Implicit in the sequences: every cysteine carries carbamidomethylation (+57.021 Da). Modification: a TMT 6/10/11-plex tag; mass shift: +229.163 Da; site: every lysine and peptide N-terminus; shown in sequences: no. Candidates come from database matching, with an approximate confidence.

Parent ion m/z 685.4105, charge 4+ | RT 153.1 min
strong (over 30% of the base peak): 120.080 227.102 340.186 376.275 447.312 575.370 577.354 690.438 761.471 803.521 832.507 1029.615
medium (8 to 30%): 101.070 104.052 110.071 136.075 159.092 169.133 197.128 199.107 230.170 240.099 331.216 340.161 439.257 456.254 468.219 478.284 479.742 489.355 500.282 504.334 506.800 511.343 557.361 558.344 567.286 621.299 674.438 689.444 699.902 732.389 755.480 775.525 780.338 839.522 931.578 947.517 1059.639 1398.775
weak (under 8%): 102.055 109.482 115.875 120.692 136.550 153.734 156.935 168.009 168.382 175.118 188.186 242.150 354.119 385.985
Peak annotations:
376.275 y1
447.312 y2
575.370 y3
674.438 y4
761.471 y5
832.507 y6
931.578 y7
1059.639 y8
1398.775 y11
699.902 y11++
331.216 b1
478.284 b2
577.354 b3
690.438 b4
803.521 b5
1029.615 b7
557.361 y3-H2O
558.344 y3-NH3
775.525 a5
169.133 internal VP-CO
197.128 internal VP
199.107 internal PE-CO
227.102 internal PE
340.161 internal PNQ
340.186 internal IPE
439.257 internal PELV
468.219 internal PNQQ
567.286 internal PNQQV
101.070 Imm-Q
102.055 Imm-E
120.080 Imm-F
230.170 tag ion
Assignment: TFVIIPELVVPNQQVASVQAK
Est. probability: 0.99
Precursor mass error: -0.7 ppm
Matched intensity: 73%
Cleavages seen: 15 of 20
Species: Felis catus
Neutral mass: 2737.613 Da

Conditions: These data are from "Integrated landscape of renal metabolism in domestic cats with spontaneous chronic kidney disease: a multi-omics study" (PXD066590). The sample was taken from Felis catus. Experimental condition: material: kidney cortex. Protein cleavage by trypsin. The mass spectrometer was Orbitrap Fusion Lumos.